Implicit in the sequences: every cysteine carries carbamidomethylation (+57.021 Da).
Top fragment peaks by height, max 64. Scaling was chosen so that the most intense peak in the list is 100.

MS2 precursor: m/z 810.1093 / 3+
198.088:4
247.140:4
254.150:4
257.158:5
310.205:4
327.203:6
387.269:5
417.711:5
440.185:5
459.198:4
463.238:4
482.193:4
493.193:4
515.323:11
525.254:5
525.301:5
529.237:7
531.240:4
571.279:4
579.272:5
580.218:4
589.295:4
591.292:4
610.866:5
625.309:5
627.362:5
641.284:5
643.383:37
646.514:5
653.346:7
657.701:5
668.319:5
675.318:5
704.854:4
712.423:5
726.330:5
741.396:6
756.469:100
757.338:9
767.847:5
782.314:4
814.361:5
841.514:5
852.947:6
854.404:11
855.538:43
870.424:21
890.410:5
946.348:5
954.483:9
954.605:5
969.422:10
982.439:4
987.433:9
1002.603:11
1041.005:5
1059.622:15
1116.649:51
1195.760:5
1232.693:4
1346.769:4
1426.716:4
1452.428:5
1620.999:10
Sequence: VINQSQAETIDLGGFVLQQLVR, very strong, 99%
Mods: none
Formula: C107H178N30O34
Monoisotopic mass: 2427.3122 Da
Intensity explained: 55%
Bonds covered: 11 of 21
Source protein: Lamin tail domain-containing protein 2 (Lmntd2, Q0VET5)
Order not shown by the fragments: V1-N3, Q4-A7, T9-L12, L20-R22
Matched peaks:
y(6)	756.469
y(10)	1116.649
y(7)	855.538
y(5)	643.383
b(8)	870.424
y(9)	1059.622
y(8)	1002.603
y(4)	515.323
b(3)	327.203
b(7)	741.396
y(3)	387.269
b(5)-NH3	525.254
y(2)-NH3	257.158
b(14)	1426.716

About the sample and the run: The sample originates from Mus musculus. Experimental condition: material: sperm from caudal epididymis; time: 8 weeks old; multiplexed genotypes: Tmem232 knockout and wild type. The peptides come from proteins digested with trypsin. The measurements were made on timsTOF Pro. Where isotope peaks gave a fragment's charge, it was converted to its singly charged m/z.